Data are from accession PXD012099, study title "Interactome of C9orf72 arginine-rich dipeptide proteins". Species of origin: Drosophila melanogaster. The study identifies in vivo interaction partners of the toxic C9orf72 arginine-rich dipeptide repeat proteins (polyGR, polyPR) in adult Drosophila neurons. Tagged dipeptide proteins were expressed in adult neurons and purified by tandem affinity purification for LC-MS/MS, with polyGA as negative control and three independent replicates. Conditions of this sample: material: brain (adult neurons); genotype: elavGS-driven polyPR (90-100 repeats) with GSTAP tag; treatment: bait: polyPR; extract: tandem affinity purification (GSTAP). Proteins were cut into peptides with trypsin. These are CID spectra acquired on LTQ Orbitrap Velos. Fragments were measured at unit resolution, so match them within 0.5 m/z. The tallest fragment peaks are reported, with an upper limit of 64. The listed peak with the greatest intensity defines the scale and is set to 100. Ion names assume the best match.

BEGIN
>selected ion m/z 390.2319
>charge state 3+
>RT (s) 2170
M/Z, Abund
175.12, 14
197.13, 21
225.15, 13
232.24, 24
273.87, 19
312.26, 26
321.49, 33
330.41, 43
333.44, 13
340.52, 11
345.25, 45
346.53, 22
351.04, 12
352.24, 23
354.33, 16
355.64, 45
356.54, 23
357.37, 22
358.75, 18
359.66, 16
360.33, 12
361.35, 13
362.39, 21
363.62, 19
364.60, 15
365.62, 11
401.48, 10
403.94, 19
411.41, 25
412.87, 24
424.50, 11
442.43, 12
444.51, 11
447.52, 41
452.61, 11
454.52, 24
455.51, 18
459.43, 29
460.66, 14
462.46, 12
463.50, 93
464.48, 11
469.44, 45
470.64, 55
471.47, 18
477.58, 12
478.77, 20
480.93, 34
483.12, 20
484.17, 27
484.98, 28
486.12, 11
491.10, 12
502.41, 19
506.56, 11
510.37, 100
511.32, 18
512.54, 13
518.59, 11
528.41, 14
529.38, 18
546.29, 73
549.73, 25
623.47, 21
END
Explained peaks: y1 at 175.12; y2 at 232.24; y5^2 at 273.87; b6^2 or a3 at 312.26; y6^2 at 330.41; y3 at 345.25; b7^2 at 355.64; b4 at 411.41; b8^2 at 412.87; y4 at 459.43; b9^2 at 469.44; b5 at 510.37; b5 isotope at 511.32; y5 at 546.29; b6 at 623.47
Interpretation: (+57.02)-KGPAVLSNLGR 0.45 / K(+57.02)GPAVLSNLGR 0.15
The peaks do not settle the modification site.